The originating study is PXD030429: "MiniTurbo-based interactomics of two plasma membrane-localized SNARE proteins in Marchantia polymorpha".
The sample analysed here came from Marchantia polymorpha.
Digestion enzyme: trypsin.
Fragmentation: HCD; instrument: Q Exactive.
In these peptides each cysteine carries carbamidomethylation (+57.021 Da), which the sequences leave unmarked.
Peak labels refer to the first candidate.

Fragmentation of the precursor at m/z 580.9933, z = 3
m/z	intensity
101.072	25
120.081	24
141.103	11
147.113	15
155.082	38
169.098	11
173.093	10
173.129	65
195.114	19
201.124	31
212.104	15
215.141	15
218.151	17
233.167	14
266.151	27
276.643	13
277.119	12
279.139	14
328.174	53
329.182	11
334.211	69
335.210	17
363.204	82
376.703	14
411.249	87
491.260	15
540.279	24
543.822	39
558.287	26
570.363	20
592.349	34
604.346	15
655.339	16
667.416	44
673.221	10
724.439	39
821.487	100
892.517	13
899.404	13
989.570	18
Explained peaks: {"147.113": "y1", "218.151": "y2", "570.363": "y6", "667.416": "y7", "334.211": "y7++", "724.439": "y8", "821.487": "y9", "411.249": "y9++", "892.517": "y10", "989.570": "y11", "543.822": "y12++", "592.349": "y13++", "201.124": "b2", "329.182": "b3", "558.287": "b6", "655.339": "b7", "540.279": "b6-H2O", "173.129": "a2", "141.103": "int. AP-CO", "155.082": "int. PG", "169.098": "int. AP", "195.114": "int. PP", "266.151": "int. APP", "363.204": "int. APPP", "491.260": "int. PGPPAA", "101.072": "Imm-Q"}
Match: TVQASAPPPAPGPPAAIAK (0.99)
Modifications: none | Formula: C79H129N21O23 | Calculated mass: 1739.9570 Da | Mass error: +0.6 ppm | Backbone bonds with an ion: 12 of 18 | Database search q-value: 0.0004 | Observed mass: 1739.958 Da